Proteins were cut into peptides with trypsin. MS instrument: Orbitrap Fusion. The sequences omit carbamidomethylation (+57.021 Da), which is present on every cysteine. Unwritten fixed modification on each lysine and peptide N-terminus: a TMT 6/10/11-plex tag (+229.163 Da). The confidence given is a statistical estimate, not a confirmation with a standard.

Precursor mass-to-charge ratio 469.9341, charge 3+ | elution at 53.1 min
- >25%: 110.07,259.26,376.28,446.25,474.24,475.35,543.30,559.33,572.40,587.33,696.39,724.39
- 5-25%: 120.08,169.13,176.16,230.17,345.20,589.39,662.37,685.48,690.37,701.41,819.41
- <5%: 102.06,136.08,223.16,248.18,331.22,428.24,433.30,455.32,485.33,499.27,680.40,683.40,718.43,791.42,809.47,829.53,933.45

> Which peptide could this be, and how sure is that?
TDPFENVK (confident)

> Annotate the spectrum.
* 102.06 = imm E
* 120.08 = imm F
* 230.17 = intact tag
* 331.22 = b1
* 376.28 = y1
* 428.24 = b2-H2O
* 446.25 = b2
* 475.35 = y2
* 543.30 = b3
* 589.39 = y3
* 662.37 = a4
* 690.37 = b4
* 701.41 = y4-NH3
* 718.43 = y4
* 791.42 = a5
* 819.41 = b5
* 933.45 = b6

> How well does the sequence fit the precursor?
Theoretical m/z = 469.9343, thus error = -0.5 ppm.

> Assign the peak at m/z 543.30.
m/z: 543.30 | Ion: b3 | Description: the first 3 residues (TDP), charge 1+

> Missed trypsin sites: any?
Zero missed sites.